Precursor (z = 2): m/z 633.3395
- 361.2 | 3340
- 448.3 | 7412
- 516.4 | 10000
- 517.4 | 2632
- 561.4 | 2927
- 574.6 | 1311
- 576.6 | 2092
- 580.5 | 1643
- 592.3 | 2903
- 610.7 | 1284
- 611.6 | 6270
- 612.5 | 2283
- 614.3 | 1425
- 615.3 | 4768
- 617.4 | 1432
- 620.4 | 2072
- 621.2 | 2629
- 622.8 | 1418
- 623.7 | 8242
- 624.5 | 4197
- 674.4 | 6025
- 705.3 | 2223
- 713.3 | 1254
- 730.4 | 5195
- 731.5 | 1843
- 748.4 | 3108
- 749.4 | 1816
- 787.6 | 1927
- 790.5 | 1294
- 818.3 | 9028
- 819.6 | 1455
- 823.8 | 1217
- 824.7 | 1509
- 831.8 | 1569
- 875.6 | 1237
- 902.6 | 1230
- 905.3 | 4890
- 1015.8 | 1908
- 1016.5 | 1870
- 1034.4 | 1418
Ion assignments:
- y3 +EGR, 361.2
- y4 +S, 448.3
- y5 +L, 561.4
- y6 +L, 674.4
- y7 +I, 787.6
- b5, 592.3
- b6 +L, 705.3
- b7 +L, 818.3
- b8 +S, 905.3
- b9 +E, 1034.4
- b9-H2O, 1016.5
Possible peptides:
- SDYLILLSEGR	high
Calculated mass: 1264.6663 Da | Precursor error: -1.5 ppm | Explained intensity: 36% | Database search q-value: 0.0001 | Observed mass: 1264.664 Da

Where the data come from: Species listed for the study: Bathymodiolus thermophilus and Bathymodiolus azoricus. Conditions of this sample: material: gill tissue. Enzyme: trypsin. Expect fragment mass errors of up to 0.5 m/z.